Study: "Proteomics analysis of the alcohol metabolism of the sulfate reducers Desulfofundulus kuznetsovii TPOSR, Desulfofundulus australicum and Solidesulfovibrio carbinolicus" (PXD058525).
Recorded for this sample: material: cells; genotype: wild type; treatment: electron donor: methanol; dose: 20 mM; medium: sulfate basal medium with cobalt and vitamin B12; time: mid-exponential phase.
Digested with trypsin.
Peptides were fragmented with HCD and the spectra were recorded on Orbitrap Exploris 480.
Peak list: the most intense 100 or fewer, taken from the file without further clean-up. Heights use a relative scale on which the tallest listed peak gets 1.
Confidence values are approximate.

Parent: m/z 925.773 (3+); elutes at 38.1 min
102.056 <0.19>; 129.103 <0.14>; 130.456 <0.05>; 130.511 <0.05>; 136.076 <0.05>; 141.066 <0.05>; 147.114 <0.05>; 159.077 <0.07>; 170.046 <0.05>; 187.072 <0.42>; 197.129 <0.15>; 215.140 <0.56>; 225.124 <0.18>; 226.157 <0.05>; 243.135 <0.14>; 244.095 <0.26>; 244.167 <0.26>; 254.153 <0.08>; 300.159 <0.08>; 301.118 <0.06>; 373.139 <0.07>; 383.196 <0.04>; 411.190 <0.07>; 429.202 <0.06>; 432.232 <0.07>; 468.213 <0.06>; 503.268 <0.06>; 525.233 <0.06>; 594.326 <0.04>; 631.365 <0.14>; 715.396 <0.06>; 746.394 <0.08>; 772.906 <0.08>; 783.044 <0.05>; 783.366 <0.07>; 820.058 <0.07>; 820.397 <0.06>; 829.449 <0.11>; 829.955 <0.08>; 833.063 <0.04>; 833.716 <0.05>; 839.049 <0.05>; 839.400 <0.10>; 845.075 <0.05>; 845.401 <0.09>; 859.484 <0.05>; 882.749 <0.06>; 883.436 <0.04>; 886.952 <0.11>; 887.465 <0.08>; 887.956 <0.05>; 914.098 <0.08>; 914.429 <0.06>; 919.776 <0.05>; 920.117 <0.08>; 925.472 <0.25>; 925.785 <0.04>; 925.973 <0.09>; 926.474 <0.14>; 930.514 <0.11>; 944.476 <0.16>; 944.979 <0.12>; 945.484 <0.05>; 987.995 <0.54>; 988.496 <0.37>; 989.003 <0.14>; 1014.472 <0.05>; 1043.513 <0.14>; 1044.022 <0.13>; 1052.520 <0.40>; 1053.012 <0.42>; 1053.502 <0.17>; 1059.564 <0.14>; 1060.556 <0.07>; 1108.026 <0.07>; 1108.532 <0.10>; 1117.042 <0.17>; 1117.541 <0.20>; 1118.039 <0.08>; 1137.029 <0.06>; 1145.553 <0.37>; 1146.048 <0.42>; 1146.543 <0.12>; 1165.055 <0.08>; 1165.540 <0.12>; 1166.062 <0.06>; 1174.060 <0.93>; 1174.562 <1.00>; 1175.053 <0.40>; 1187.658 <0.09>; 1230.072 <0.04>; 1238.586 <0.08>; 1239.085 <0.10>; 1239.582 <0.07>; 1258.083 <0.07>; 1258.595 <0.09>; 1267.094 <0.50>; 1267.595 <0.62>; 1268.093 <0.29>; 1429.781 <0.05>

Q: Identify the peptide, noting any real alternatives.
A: ELGEGGEESDDLDELKEALDKAGMPK
ID confidence: very strong, 99%

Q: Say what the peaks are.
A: a1 = 102.06, y1-H2O = 129.10, y1 = 147.11, int(GE-CO) = 159.08, int(GE) = 187.07, a2 = 215.14, b2-H2O = 225.12, y2-H2O = 226.16, b2 = 243.14, int(GEG) = 244.10, y2 = 244.17, b3 = 300.16, int(GEGG) = 301.12, int(EGGE) = 373.14, b4-H2O = 411.19, b4 = 429.20, y4 = 432.23, b5-H2O = 468.21, y5 = 503.27, b6-H2O = 525.23, y11 2+ = 594.33, y6 = 631.37, y13 2+ = 715.40, y7 = 746.39, y14 2+ = 772.91, y15 2+ = 829.45, y15 2+ M+1 = 829.96, y8 = 859.48, y16 2+ = 886.95, p-H2O 3+ = 919.78, p-H2O 3+ M+1 = 920.12, y9 = 930.51, y17 2+ = 944.48, y17 2+ M+1 = 944.98, y17 2+ M+2 = 945.48, y18 2+ = 988.00, y18 2+ M+1 = 988.50, y18 2+ M+2 = 989.00, y19-H2O 2+ = 1043.51, y19-H2O 2+ M+1 = 1044.02, y19 2+ = 1052.52, y19 2+ M+1 = 1053.01, y10 = 1059.56, y20-H2O 2+ = 1108.03, y20-H2O 2+ M+1 = 1108.53, y20 2+ = 1117.04, y20 2+ M+1 = 1117.54, y20 2+ M+2 = 1118.04, y21 2+ = 1145.55, y21 2+ M+1 = 1146.05, y21 2+ M+2 = 1146.54, y22-H2O 2+ = 1165.06, y22-NH3 2+ = 1165.54, y22 2+ = 1174.06, y22 2+ M+1 = 1174.56, y22 2+ M+2 = 1175.05, y11 = 1187.66, y23 2+ = 1238.59, y23 2+ M+1 = 1239.09, y23 2+ M+2 = 1239.58, y24-H2O 2+ = 1258.08, y24-H2O 2+ M+1 = 1258.60, y24 2+ = 1267.09, y24 2+ M+1 = 1267.60, y24 2+ M+2 = 1268.09, y13 = 1429.78

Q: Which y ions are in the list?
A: y1, y2, y4, y5, y6, y7, y8, y9, y10, y11, y13, y14, y15, y16, y17, y18, y19, y20, y21, y22, y23 and y24.

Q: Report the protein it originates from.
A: Lon protease (lon, A0A4P6HPL7, Solidesulfovibrio carbinolicus), residues 270 to 295.

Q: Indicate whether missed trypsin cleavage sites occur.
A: After K16 and K21; 2 in total.